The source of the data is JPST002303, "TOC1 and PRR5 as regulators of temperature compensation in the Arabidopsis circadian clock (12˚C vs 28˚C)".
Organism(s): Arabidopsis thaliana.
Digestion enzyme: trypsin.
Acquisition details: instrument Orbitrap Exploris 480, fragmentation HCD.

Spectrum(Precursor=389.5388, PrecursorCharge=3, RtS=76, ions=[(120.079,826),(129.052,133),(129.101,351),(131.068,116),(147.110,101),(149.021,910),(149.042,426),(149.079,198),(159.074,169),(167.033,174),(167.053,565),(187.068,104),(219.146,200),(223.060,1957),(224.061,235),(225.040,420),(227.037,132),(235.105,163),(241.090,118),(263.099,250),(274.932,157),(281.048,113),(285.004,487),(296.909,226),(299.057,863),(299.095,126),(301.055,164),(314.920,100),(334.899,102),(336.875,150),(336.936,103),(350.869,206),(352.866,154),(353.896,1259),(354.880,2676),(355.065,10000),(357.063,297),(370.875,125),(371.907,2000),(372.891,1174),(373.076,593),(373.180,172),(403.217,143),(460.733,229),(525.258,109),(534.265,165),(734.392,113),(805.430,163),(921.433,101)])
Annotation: 147.110 -> y_1; 734.392 -> y_6; 805.430 -> y_7; 403.217 -> y_7^2; 460.733 -> y_8^2; 534.265 -> y_9^2; 129.101 -> y_1-H2O; 525.258 -> y_9-H2O^2; 219.146 -> a_2; 120.079 -> imm(F)
Putative peptide: VFDADTKKDK
Certainty: good
Molecular formula: C51H83N13O18
Explained intensity: 8%
Bond coverage: 5 of 9
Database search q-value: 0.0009
Neutral mass: 1165.595 Da
Order not fixed by the main ion series: D5-D9